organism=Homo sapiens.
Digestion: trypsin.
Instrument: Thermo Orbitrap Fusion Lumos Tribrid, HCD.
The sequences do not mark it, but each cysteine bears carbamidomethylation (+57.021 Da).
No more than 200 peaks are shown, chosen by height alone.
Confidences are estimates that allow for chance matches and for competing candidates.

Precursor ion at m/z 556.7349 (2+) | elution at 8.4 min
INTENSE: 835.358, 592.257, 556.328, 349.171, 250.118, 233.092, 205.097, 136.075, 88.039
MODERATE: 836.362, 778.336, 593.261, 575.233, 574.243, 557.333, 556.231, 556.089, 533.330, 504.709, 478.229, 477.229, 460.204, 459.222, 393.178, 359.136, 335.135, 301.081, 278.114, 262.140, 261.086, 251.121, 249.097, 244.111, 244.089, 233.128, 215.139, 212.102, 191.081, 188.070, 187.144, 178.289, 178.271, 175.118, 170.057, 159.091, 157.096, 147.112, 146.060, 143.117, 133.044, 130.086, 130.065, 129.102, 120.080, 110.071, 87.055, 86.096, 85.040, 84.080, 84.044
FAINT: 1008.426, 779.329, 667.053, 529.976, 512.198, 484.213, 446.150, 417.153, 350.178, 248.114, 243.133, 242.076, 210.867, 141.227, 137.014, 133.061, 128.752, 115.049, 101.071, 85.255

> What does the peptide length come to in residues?
The peptide is 9 residues long.

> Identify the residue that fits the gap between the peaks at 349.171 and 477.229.
The difference is 128.058, which corresponds to glutamine (Q), residue mass 128.059.

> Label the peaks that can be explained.
mz,ion
147.112,y1+
262.140,y2+
349.171,y3+
477.229,y4+
592.257,y5+
778.336,y6+
835.358,y7+
278.114,b2+
335.135,b3+
129.102,y1-H2O+
130.086,y1-NH3+
459.222,y4-H2O+
460.204,y4-NH3+
574.243,y5-H2O+
575.233,y5-NH3+
261.086,b2-NH3+
87.055,a1+
250.118,a2+
359.136,int GWD
446.150,int DQSD
84.044,immonium Q-NH3
84.080,immonium K-NH3
88.039,immonium D
101.071,immonium Q
136.075,immonium Y
159.091,immonium W
251.121,a2+ 13C
350.178,y3+ 13C
478.229,y4+ 13C
593.261,y5+ 13C
836.362,y7+ 13C

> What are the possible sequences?
NYGWDQSDK
Confidence: high, 99%
Could also be: none

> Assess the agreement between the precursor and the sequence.
The theoretical value, m/z 556.7358, yields a relative error of -1.6 ppm.